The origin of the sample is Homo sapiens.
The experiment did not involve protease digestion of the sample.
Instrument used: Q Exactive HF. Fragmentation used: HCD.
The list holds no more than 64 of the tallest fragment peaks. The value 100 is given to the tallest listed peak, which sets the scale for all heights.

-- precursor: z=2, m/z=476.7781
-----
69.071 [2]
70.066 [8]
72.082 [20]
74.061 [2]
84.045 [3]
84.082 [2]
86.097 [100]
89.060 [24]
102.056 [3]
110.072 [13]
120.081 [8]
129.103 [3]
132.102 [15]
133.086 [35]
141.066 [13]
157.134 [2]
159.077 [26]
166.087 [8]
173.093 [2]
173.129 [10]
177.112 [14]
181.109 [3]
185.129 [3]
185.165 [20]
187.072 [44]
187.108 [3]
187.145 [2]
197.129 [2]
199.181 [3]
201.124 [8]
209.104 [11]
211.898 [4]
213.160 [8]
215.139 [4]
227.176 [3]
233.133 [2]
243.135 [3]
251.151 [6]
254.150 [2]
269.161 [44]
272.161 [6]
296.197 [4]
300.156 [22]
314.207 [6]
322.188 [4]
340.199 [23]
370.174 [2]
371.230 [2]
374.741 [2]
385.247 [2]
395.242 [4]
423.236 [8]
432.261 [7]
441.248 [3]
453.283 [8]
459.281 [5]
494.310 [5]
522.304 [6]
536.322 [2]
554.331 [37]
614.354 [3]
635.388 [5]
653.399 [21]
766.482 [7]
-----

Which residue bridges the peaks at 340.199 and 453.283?
The gap comes to 113.084. The residue that fits is leucine or isoleucine (L/I), residue mass 113.084.

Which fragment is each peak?
immonium V (72.082), immonium T (74.061), immonium E-H2O (84.045), immonium L/I (86.097), immonium E (102.056), immonium H (110.072), y(1)+ (132.102), IA-CO internal (157.134), a(2)+ (159.077), VT-CO internal (173.129), AH-CO internal (181.109), IA internal (185.129), IV-CO internal (185.165), b(2)+ (187.072), TI-CO internal (187.145), TI-H2O internal (197.129), VT internal (201.124), AH internal (209.104), IV internal (213.160), TI internal (215.139), EI internal (243.135), y(2)-H2O+ (251.151), y(2)+ (269.161), a(3)+ (272.161), IVT-H2O internal (296.197), b(3)+ (300.156), IVT internal (314.207), y(3)-H2O+ (322.188), y(3)+ (340.199), y(7)-H2O++ (374.741), VTIA internal (385.247), TIAH internal (423.236), y(4)+ (453.283), y(5)-H2O+ (536.322), y(5)+ (554.331), y(6)-H2O+ (635.388), y(6)+ (653.399), y(7)+ (766.482)

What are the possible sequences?
#1 GEIVTIAHL, 0.99

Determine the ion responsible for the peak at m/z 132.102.
The signal at m/z 132.102 corresponds to y(1)+, namely the last residue (L), charge 1+.

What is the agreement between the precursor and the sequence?
The expected m/z is 476.7767, making the error +2.8 ppm.

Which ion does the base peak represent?
mz=86.097; ion=immonium L/I; description=the immonium ion of leucine or isoleucine